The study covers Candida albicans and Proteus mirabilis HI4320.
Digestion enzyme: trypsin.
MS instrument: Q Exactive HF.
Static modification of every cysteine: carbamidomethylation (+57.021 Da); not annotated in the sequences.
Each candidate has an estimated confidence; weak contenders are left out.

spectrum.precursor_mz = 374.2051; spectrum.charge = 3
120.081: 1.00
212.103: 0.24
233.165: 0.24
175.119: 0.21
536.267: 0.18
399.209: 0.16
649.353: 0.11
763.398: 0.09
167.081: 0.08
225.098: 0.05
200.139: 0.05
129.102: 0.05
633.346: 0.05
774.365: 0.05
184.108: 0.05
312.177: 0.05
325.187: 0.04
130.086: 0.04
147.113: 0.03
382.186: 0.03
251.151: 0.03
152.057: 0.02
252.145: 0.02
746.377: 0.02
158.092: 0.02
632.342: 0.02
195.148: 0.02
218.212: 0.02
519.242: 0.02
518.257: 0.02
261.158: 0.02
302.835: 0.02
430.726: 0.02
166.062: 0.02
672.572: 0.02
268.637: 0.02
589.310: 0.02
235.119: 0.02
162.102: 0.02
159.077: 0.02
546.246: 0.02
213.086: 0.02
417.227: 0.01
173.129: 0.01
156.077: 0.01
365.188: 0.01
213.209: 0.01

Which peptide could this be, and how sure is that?
FLPNLHSHR [0.99]

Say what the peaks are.
F immonium	120.081
internal-PN	212.103
a2	233.165
y1	175.119
y4	536.267
y3	399.209
y5	649.353
y6	763.398
internal-HS	225.098
internal-PN-28	184.108
y2	312.177
internal-LPN	325.187
y3-17	382.186
internal-LH	251.151
y6-17	746.377
y1-17	158.092
y4-17	519.242
y4-18	518.257
b2	261.158
y7^2	430.726
y4^2	268.637

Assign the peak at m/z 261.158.
m/z 261.158 is labelled b2, which refers to the first 2 residues (FL), charge 1+.

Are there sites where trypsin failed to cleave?
Zero missed sites.